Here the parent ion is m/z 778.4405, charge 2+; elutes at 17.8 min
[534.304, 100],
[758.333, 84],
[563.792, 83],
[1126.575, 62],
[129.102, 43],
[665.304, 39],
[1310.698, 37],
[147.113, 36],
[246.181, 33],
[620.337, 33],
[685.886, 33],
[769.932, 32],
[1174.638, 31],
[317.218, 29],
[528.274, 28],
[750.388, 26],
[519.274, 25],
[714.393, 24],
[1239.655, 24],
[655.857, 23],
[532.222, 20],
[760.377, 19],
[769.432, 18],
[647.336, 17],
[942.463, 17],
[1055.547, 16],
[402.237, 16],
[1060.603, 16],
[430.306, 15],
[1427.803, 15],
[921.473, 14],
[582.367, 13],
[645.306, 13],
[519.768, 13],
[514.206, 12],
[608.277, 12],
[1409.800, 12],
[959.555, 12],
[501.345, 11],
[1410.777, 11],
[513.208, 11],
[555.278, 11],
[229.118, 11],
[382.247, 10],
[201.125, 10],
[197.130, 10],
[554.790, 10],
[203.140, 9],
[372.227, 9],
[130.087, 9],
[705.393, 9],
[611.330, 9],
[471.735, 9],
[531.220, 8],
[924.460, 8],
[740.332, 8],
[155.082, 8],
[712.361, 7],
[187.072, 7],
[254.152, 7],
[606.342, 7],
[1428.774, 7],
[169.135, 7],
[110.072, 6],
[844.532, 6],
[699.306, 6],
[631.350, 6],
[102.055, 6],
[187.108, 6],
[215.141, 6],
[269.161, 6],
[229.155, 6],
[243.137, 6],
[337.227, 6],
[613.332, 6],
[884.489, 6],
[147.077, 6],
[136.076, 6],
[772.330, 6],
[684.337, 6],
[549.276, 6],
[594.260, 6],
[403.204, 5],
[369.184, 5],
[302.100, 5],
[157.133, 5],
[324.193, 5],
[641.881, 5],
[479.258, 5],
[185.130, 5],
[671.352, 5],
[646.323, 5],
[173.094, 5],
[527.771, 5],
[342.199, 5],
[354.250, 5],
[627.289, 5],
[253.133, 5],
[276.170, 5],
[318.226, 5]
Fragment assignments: [(102.055, "imm E"), (129.102, "y1-H2O"), (130.087, "y1-NH3"), (147.113, "y1"), (155.082, "internal GP"), (157.133, "internal IA-CO"), (169.135, "internal PV-CO"), (185.130, "internal IA"), (197.130, "internal PV"), (215.141, "internal TI"), (229.155, "y2-NH3"), (246.181, "y2"), (254.152, "internal GPV"), (317.218, "y3"), (354.250, "a4"), (382.247, "b4"), (430.306, "y4"), (471.735, "b9 2+"), (479.258, "b5-NH3"), (501.345, "y5"), (519.274, "b10-H2O 2+"), (519.768, "b10-NH3 2+"), (528.274, "b10 2+"), (554.790, "b11-H2O 2+"), (555.278, "b11-NH3 2+"), (563.792, "b11 2+"), (611.330, "b12-H2O 2+"), (620.337, "b12 2+"), (647.336, "b13-NH3 2+"), (655.857, "b13 2+"), (685.886, "y13 2+"), (705.393, "b14 2+"), (712.361, "b7"), (714.393, "y14 2+"), (769.432, "parent-H2O 2+"), (769.932, "parent-NH3 2+"), (844.532, "y8"), (924.460, "b9-H2O"), (942.463, "b9"), (959.555, "y9"), (1055.547, "b10"), (1060.603, "y10"), (1126.575, "b11"), (1174.638, "y11"), (1239.655, "b12"), (1310.698, "b13"), (1409.800, "b14"), (1410.777, "y14-NH3"), (1427.803, "y14")]
Proposed sequence: KGPVNTDETIALAVK (almost certain)
Modified residues: none
Chemical formula: C68H118N18O23
Bonds covered: 12 of 14
Protein: Pyruvate kinase C-terminal domain-containing protein (SAMN02745218_02195, A0A1M5BGC8)
Protein positions: 6-20
Order not fixed by the main ion series: P3-V4, E8-T9

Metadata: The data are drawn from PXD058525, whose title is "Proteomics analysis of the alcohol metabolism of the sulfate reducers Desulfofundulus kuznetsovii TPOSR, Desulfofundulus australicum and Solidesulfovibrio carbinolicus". Experimental condition: organism: Desulfofundulus kuznetsovii; strain: TPOSR; material: cells; genotype: wild type; treatment: electron donor: lactate (control); dose: 20 mM; time: mid-exponential phase; setting: 55 °C. The sample was digested using trypsin. Peptides were fragmented with HCD and the spectra were recorded on Orbitrap Exploris 480.